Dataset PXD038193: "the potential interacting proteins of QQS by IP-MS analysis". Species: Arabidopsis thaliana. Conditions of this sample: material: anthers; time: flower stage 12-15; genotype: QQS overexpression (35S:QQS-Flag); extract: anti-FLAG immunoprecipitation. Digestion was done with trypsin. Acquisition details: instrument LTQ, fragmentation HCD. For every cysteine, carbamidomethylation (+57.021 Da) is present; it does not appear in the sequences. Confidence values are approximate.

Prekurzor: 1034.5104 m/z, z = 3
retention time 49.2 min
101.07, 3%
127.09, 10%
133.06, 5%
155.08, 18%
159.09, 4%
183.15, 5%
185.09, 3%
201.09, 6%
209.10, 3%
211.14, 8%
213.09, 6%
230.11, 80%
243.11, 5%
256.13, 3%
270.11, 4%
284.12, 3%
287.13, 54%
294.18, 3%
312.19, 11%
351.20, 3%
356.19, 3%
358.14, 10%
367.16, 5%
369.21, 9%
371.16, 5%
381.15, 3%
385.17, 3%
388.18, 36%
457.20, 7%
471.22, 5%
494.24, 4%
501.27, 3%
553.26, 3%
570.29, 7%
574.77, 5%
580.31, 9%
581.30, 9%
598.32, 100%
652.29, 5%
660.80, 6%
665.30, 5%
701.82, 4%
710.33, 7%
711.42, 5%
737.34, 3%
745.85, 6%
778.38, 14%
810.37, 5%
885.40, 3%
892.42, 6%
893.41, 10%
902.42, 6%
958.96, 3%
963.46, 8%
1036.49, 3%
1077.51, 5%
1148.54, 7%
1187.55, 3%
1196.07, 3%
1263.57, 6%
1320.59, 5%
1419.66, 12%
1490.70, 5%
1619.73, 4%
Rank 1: HAGDLGNINANADGVAETTIVDNQIPLTGPN - 99%
Mods: none; Molecular formula: C130H209N39O49; Precursor error: +1.0 ppm; Bonds covered: 21 of 30; From protein: Superoxide dismutase [Cu-Zn] 2, chloroplastic (CSD2, O78310); Position in protein: 142-172; Neutral mass: 3100.509 Da; Peptide ends: one end was not made by the enzyme
Matched peaks: Imm-Q at 101.07; int(GP-CO) at 127.09; y1 at 133.06; int(GP) at 155.08; int(IP-CO) at 183.15; int(AE) at 201.09; b2 at 209.10; int(IP) at 211.14; y2-NH3 at 213.09; y2 at 230.11; int(NQ) at 243.11; int(TGP) at 256.13; y3-NH3 at 270.11; y3 at 287.13; int(PLT-H2O) at 294.18; int(PLT) at 312.19; int(NQI) at 356.19; int(DNQ) at 358.14; int(PLTG) at 369.21; y4-NH3 at 371.16; b4 at 381.15; y4 at 388.18; int(VDNQ) at 457.20; int(DNQI) at 471.22; b5 at 494.24; y5 at 501.27; b12++ at 574.77; y6-H2O at 580.31; y6 at 598.32; b14-NH3++ at 652.29; b14++ at 660.80; b7 at 665.30; b15-NH3++ at 701.82; b15++ at 710.33; b16-NH3++ at 737.34; b16++ at 745.85; b8 at 778.38; b17++ at 810.37; b9 at 892.42; b19-H2O++ at 902.42; b20-H2O++ at 958.96; b10 at 963.46; b11 at 1077.51; b12 at 1148.54; b24-NH3++ at 1187.55; b24++ at 1196.07; b13 at 1263.57; b14 at 1320.59; b15 at 1419.66; b16 at 1490.70; b17 at 1619.73